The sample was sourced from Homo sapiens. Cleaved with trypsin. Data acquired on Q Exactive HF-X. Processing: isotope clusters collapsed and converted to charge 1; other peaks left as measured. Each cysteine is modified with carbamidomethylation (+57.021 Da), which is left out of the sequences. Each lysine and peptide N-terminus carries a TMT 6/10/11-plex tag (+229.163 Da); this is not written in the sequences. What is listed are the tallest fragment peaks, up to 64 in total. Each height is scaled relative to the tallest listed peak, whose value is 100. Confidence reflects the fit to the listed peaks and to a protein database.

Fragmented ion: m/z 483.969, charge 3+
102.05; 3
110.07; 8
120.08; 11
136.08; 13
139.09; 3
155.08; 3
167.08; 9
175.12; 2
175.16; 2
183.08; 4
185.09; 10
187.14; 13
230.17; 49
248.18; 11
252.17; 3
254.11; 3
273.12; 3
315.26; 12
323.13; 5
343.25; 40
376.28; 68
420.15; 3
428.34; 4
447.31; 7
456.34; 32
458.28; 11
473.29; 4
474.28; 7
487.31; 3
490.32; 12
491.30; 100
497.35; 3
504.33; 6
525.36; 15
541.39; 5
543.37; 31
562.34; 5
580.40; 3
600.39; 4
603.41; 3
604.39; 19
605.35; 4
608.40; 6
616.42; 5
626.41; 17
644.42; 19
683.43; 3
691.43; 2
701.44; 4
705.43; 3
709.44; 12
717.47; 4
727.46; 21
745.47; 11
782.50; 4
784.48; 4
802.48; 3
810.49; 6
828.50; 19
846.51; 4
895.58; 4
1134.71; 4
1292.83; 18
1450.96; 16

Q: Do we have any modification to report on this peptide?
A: Yes, list deamidation on N8.

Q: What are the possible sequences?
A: IISTTTLN[Deamidated]K
Assignment confidence: firm, 99%
Runners-up: -

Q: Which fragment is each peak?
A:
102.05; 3 n/a
110.07; 8 n/a
120.08; 11 n/a
136.08; 13 n/a
139.09; 3 n/a
155.08; 3 n/a
167.08; 9 n/a
175.12; 2 n/a
175.16; 2 n/a
183.08; 4 n/a
185.09; 10 n/a
187.14; 13 n/a
230.17; 49 intact tag
248.18; 11 n/a
252.17; 3 n/a
254.11; 3 n/a
273.12; 3 n/a
315.26; 12 a1
323.13; 5 n/a
343.25; 40 b1
376.28; 68 y1
420.15; 3 n/a
428.34; 4 a2
447.31; 7 n/a
456.34; 32 b2
458.28; 11 n/a
473.29; 4 y2-H2O
474.28; 7 y2-NH3
487.31; 3 n/a
490.32; 12 n/a
491.30; 100 y2
497.35; 3 n/a
504.33; 6 n/a
525.36; 15 b3-H2O
541.39; 5 n/a
543.37; 31 b3
562.34; 5 n/a
580.40; 3 n/a
600.39; 4 n/a
603.41; 3 n/a
604.39; 19 y3
605.35; 4 n/a
608.40; 6 n/a
616.42; 5 a4
626.41; 17 b4-H2O
644.42; 19 b4
683.43; 3 n/a
691.43; 2 n/a
701.44; 4 n/a
705.43; 3 y4
709.44; 12 n/a
717.47; 4 a5
727.46; 21 b5-H2O
745.47; 11 b5
782.50; 4 n/a
784.48; 4 n/a
802.48; 3 n/a
810.49; 6 n/a
828.50; 19 b6-H2O
846.51; 4 b6
895.58; 4 n/a
1134.71; 4 n/a
1292.83; 18 n/a
1450.96; 16 n/a

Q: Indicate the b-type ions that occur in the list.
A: b1, b2, b3, b4, b5 and b6.

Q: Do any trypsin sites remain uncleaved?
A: No missed sites.

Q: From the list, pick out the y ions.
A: y1, y2, y3 and y4.

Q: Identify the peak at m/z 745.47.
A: The annotation at m/z 745.47 is b5, which stands for the first 5 residues (IISTT), charge 1+.